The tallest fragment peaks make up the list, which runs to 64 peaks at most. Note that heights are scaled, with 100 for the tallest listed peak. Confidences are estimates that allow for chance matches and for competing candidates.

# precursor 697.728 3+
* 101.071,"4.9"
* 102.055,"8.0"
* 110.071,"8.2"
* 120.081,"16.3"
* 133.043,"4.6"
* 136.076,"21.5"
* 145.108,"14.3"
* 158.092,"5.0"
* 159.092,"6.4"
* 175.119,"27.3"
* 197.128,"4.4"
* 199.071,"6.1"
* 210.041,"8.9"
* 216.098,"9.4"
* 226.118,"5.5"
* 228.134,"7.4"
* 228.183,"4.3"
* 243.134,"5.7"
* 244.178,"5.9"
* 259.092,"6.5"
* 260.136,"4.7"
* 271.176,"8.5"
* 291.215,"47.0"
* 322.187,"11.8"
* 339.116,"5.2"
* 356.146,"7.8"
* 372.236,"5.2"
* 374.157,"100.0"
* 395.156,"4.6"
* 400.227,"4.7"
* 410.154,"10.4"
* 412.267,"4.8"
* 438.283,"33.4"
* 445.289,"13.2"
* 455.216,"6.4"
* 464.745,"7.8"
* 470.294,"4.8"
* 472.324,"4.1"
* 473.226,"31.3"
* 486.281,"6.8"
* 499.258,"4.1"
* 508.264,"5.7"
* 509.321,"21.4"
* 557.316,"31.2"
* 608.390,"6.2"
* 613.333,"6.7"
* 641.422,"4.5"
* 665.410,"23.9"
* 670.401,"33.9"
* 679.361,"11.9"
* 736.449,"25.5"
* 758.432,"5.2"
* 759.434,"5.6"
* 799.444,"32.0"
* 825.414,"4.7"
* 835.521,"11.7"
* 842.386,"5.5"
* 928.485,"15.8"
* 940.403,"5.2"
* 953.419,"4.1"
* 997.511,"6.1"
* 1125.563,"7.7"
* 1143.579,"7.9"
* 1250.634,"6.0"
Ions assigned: y_1+ 291.215, y_2+ 438.283, y_3+ 509.321, y_4+ 608.390, y_5+ 665.410, y_6+ 736.449, y_7+ 835.521, b_1+ 244.178, b_2+ 372.236, b_4+ 486.281, b_5+ 557.316, b_6+ 670.401, b_7+ 799.444, b_8+ 928.485, b_10+ 1143.579, b_9-H2O+ 997.511, b_10-H2O+ 1125.563, int. SQ 216.098, int. VAG 228.134, int. LE 243.134, int. EE 259.092, Q immonium 101.071, E immonium 102.055, F immonium 120.081, tag ion 145.108
First choice: [iTRAQ4plex]-VQGGALEESQLVAGVAFK[iTRAQ4plex]
Confidence in the match: confident
Formula: C88[13C]6H155N23[15N]2O28
Explained intensity: 50%
Cleavages seen: 15 of 17
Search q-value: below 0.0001
Neutral mass: 2090.162 Da
Order taken from the database: S9-Q10

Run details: Sample from Mus musculus. Sample conditions: material: sperm; itraq mix: Cmtm4 knockout and wild type. Proteolysis was carried out with trypsin. Source instrument: Q Exactive.